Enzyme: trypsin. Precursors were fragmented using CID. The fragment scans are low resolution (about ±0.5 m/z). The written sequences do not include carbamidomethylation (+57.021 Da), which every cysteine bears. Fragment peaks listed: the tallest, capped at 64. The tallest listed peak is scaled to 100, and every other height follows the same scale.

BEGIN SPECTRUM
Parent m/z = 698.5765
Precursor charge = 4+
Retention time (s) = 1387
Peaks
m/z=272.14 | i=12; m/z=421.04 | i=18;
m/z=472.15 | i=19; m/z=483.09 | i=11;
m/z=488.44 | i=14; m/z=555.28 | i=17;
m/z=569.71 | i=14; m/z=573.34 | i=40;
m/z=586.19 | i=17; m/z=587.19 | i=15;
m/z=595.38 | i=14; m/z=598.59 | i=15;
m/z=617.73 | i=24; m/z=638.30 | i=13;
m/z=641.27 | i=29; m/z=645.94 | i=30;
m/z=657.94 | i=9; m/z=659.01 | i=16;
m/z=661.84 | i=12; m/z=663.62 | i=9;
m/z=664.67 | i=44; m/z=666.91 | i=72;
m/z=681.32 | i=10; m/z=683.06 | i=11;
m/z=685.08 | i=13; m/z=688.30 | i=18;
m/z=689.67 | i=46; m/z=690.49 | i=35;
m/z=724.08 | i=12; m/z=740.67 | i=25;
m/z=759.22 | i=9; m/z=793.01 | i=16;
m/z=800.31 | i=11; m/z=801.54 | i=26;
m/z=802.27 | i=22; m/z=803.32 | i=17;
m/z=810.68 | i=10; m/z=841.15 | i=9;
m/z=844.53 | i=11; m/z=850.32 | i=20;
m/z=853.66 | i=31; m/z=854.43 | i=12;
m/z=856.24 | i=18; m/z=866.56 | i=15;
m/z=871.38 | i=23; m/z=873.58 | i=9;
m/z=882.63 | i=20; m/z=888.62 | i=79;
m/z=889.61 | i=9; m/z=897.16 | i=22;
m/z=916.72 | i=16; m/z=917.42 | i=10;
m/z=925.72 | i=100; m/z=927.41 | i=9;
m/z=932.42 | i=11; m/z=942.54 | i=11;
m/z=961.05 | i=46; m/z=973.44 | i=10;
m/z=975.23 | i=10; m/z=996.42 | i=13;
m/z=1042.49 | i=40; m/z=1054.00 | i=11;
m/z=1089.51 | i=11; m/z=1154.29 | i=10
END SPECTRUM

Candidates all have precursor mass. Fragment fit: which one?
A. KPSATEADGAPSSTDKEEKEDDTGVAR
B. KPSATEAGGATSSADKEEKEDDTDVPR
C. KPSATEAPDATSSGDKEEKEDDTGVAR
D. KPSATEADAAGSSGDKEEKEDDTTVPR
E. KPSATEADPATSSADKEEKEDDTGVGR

Option: D; peptide: KPSATEADAAGSSGDKEEKEDDTTVPR.

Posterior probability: 0.99
What each peak is: 272.14 y2 | 472.15 y4 | 555.28 y5-18 | 573.34 y5 | 595.38 y10^2 | 664.67 y19^3 or b15-18^2 | 688.30 y6 | 793.01 b17-18^2 | 800.31 b8 | 853.66 y15^2 | 856.24 y25^3 | 866.56 b18^2 | 871.38 b9 | 888.62 y26^3 | 897.16 y16^2 | 925.72 y17^2 | 932.42 y8 | 942.54 b10 | 961.05 y18^2 | 996.42 y19^2 | 1042.49 y9-18 | 1054.00 y20^2 | 1089.51 y21^2 | 1154.29 y22^2